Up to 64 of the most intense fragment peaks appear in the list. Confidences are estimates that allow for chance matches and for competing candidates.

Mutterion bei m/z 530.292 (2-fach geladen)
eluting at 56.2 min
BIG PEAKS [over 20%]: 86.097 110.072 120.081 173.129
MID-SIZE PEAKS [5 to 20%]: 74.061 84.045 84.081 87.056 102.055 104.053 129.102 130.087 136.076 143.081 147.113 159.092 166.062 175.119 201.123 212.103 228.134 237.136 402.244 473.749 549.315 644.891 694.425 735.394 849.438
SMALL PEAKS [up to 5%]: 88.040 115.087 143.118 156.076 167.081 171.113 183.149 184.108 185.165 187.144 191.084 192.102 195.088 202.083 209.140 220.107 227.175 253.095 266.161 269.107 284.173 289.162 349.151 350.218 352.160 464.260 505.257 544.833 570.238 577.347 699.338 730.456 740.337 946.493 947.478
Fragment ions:
86.097	imm. L/I
120.081	imm. F
849.438	y6
175.119	y1
735.394	y5
87.056	imm. N
549.315	y4
473.749	y7(2+)
402.244	y3
159.092	imm. W
946.493	y7
183.149	a2
289.162	y2
Candidates:
1. IPNWFLNR	99%
Mods: none
Chemical formula: C51H74N14O11
Share of listed intensity explained: 41%
Bond coverage: 7 of 7
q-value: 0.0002
Residues whose order the peaks leave open: none

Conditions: Proteins were digested with trypsin. Fragmentation | HCD.